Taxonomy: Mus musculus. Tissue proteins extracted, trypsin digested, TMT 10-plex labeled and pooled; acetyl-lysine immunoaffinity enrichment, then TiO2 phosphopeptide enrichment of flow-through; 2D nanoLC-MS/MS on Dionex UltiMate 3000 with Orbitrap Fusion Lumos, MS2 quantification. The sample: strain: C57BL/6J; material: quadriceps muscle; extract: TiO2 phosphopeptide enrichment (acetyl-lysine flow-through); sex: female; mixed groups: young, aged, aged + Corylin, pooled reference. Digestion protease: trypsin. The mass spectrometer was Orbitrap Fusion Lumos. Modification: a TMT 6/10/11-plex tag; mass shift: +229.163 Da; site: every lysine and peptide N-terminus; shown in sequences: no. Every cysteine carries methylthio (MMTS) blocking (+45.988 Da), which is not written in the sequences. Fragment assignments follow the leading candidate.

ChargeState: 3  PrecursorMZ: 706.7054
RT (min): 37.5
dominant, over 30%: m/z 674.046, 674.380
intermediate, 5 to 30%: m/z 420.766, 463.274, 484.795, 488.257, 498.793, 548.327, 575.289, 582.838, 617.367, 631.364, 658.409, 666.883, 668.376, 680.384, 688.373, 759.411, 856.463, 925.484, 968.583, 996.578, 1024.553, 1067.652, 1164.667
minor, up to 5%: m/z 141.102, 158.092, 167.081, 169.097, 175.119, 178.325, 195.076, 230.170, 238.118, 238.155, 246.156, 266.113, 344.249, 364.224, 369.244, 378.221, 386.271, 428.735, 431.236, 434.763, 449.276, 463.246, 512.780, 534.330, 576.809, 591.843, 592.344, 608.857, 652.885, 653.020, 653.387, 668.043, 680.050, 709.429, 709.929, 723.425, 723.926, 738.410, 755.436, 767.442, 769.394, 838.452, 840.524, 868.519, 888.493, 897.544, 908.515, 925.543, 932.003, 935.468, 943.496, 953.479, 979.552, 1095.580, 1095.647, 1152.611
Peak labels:
141.102 → internal PA-CO
158.092 → y1-NH3
169.097 → internal PA
175.119 → y1
230.170 → tag ion
246.156 → y2
378.221 → b6²⁺
386.271 → b1
428.735 → y9²⁺
431.236 → y4
434.763 → b7²⁺
463.246 → y10-H3PO4²⁺
463.274 → b8²⁺
488.257 → y5
498.793 → b9²⁺
512.780 → y11-H3PO4²⁺
548.327 → b10²⁺
575.289 → y6
576.809 → y13-H3PO4²⁺
582.838 → b11-H3PO4²⁺
631.364 → b12-H3PO4²⁺
666.883 → b13-H3PO4²⁺
674.046 → precursor-H3PO4³⁺
688.373 → y7
723.425 → b14-H3PO4²⁺
723.926 → b14-H3PO4²⁺ isotope
738.410 → b6-NH3
755.436 → b6
759.411 → y8
838.452 → y9-H2O
840.524 → a7
856.463 → y9
868.519 → b7
897.544 → a8
908.515 → b8-NH3
925.484 → y10-H3PO4
925.543 → b8
968.583 → a9
979.552 → b9-NH3
996.578 → b9
1024.553 → y11-H3PO4
1067.652 → a10
1095.580 → y12-H3PO4
1095.647 → b10
1152.611 → y13-H3PO4
1164.667 → b11-H3PO4
Interpretation: RPAGGSLGAVS(+79.97)PALSGGQAR
How sure: very high, 99%
Could also be: nothing close
Modified residues: phosphorylation on S11
Molecular formula: C83[13C]4H150N28[15N]O30P
Bonds covered: 14 of 19
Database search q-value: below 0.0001
Organism: Mus musculus
Order taken from the database: P2-S6, G17-Q18